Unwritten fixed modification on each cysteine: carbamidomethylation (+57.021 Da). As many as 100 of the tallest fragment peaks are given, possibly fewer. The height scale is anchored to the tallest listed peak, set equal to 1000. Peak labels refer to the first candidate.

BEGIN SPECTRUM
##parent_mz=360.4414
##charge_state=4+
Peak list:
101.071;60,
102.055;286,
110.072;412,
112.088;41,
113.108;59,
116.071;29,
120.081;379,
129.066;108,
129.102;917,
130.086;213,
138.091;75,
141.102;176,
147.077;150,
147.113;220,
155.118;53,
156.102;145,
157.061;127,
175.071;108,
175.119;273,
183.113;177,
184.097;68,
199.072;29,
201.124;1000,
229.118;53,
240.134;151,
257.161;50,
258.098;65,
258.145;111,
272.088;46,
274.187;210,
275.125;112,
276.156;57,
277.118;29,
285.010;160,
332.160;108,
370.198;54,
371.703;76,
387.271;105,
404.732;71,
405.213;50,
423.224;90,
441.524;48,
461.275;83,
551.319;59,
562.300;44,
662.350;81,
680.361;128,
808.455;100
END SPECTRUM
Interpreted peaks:
  147.113 y1 +K
  276.156 y2 +E
  423.224 y3 +F
  551.319 y4 +K
  680.361 y5 +E
  808.455 y6 +K
  404.732 y6++
  461.275 y7++ +I
  562.300 y9++ +SD
  229.118 b2 +DL
  129.102 y1-H2O
  130.086 y1-NH3
  258.145 y2-H2O
  405.213 y3-H2O
  201.124 a2
  102.055 Imm-E
  120.081 Imm-F
Peptide call: DLSSDIKEKFEK [very high]
Bond coverage: 9 of 11 | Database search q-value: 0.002 | Protein match: RCG31930 (Mup4, A0A8I6A4R9) | Position in protein: 144-155 | Species: Rattus norvegicus | Measured neutral mass: 1437.736 Da

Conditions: Sample species: Rattus norvegicus. The sample: method: nanoLC-MS/MS, data-dependent acquisition, label-free. Cleaved with trypsin.